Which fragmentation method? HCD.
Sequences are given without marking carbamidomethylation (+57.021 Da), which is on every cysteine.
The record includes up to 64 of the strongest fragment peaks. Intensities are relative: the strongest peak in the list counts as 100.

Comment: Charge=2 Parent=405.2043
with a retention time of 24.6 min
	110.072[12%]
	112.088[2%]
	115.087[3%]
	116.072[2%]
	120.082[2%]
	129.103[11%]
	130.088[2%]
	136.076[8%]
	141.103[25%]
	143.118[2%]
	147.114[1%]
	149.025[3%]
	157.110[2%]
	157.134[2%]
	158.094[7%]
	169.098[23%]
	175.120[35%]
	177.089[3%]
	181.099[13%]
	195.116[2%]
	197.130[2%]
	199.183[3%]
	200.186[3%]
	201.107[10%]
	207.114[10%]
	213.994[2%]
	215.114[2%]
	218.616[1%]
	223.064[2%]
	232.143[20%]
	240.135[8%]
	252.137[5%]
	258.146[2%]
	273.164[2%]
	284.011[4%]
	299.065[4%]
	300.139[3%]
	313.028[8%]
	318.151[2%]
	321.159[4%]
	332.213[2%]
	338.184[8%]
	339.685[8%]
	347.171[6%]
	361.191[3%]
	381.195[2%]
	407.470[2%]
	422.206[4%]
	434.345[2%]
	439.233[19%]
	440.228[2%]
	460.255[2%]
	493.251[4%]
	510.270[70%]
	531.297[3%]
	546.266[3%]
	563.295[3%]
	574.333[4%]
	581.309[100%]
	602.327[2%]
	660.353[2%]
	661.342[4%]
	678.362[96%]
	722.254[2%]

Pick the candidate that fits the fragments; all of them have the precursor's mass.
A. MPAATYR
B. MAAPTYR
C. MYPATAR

A, peptide MPAATYR. Counting the matched b and y ions gives 8 for A, 5 for B and 4 for C.

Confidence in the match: 0.99
Interpreted peaks: y5 = 581.31, y6 = 678.36, y4 = 510.27, y1 = 175.12, int. PA-CO = 141.10, int. PA = 169.10, y3 = 439.23, a2 = 201.11, imm(Y) = 136.08, int. PAA = 240.14, y6^2+ = 339.69, y2 = 338.18, y1-NH3 = 158.09, y3-NH3 = 422.21, y2-NH3 = 321.16, y5-H2O = 563.30, b3 = 300.14, y6-H2O = 660.35, imm(R-NH3) = 112.09, y1-H2O = 157.11